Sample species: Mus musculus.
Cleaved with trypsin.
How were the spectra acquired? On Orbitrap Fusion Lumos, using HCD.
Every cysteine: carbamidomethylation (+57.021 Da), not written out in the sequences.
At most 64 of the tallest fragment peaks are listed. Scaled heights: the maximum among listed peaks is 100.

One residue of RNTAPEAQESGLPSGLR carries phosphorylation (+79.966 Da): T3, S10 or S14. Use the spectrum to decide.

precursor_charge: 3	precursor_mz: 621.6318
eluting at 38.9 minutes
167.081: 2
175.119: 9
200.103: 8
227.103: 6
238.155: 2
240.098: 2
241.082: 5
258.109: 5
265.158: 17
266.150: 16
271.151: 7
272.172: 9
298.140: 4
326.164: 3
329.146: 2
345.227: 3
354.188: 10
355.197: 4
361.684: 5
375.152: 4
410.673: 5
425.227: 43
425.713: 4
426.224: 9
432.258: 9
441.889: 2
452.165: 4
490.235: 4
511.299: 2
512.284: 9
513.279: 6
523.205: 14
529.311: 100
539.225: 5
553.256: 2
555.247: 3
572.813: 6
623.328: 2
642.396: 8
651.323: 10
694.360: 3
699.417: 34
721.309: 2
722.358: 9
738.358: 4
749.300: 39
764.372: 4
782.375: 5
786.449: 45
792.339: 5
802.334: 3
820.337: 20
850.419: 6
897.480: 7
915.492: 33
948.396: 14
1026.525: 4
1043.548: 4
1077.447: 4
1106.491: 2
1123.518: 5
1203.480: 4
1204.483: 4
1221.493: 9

What is seen for b6+ at 749.300, y8+ at 786.449 and y9+ at 915.492 fits T3 and does not fit S10. The ions y5+ at 529.311, b6+ at 749.300 and y8+ at 786.449 fit T3 and not S14. The peptide is RNT[+79.9663]APEAQESGLPSGLR; the site is T3.

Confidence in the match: 0.99
Ions assigned:
* 175.119 = y1+
* 345.227 = y3+
* 432.258 = y4+
* 529.311 = y5+
* 265.158 = y5++
* 642.396 = y6+
* 699.417 = y7+
* 786.449 = y8+
* 915.492 = y9+
* 1043.548 = y10+
* 271.151 = b2+
* 452.165 = b3+
* 523.205 = b4+
* 749.300 = b6+
* 375.152 = b6++
* 820.337 = b7+
* 410.673 = b7++
* 948.396 = b8+
* 1077.447 = b9+
* 539.225 = b9++
* 1221.493 = b11+
* 511.299 = y5-H2O+
* 512.284 = y5-NH3+
* 897.480 = y9-H2O+
* 1026.525 = y10-NH3+
* 513.279 = y10-H2O++
* 354.188 = b3-H3PO4+
* 425.227 = b4-H3PO4+
* 651.323 = b6-H3PO4+
* 326.164 = b6-H3PO4++
* 722.358 = b7-H3PO4+
* 802.334 = b7-H2O+
* 361.684 = b7-H3PO4++
* 850.419 = b8-H3PO4+
* 425.713 = b8-H3PO4++
* 490.235 = b9-H3PO4++
* 1123.518 = b11-H3PO4+
* 1203.480 = b11-H2O+
* 721.309 = a6+
* 792.339 = a7+
* 200.103 = internal AQ
* 227.103 = internal PE
* 240.098 = internal QE-H2O
* 258.109 = internal QE
* 298.140 = internal APE
* 329.146 = internal EAQ
* 355.197 = internal SGLP
* 1204.483 = b11-H2O+ iso1